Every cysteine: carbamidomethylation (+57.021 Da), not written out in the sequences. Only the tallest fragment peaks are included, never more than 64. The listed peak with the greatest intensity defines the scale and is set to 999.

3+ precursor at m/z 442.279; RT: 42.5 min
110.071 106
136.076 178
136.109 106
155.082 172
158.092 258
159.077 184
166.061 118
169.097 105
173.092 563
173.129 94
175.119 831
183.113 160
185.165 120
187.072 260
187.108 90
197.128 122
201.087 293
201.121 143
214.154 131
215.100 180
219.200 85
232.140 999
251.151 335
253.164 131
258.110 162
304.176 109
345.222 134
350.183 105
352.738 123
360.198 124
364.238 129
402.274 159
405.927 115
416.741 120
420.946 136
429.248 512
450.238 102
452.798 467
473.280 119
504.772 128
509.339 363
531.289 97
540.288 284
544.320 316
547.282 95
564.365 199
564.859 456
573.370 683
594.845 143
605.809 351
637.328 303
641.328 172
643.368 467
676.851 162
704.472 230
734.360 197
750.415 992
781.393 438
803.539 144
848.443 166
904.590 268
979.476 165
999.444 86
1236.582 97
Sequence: [Dimethyl:2H(4)]-M[Oxidation]QLTVK[Dimethyl:2H(4)]ALQGR, strong
Modifications: a deuterated dimethyl label on the N-terminus, oxidation on M1 and a deuterated dimethyl label on K6
Calculated monoisotopic mass: 1323.8148 Da
Bond coverage: 10 of 10
Peak assignments:
232.140: y2
175.119: y1
573.370: y10++
452.798: y8++
564.859: y10-NH3++
509.339: y9++
544.320: y5
904.590: y8
158.092: y1-NH3
704.472: y6
564.365: y10-H2O++
402.274: y7++
803.539: y7
420.946: prec-CH4SO+++
360.198: y3
352.738: y6++
473.280: y4

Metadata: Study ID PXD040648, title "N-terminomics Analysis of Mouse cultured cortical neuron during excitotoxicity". Derived from Mus musculus. Experimental condition: strain: C57BL/6; material: primary cortical neurons (embryonic, 7 days in vitro); medium: neurobasal medium with B27; extract: N-terminal peptide enrichment (TAILS); fraction: fraction 2. Protease for the digest: trypsin. Fragmentation: HCD; instrument: LTQ Orbitrap.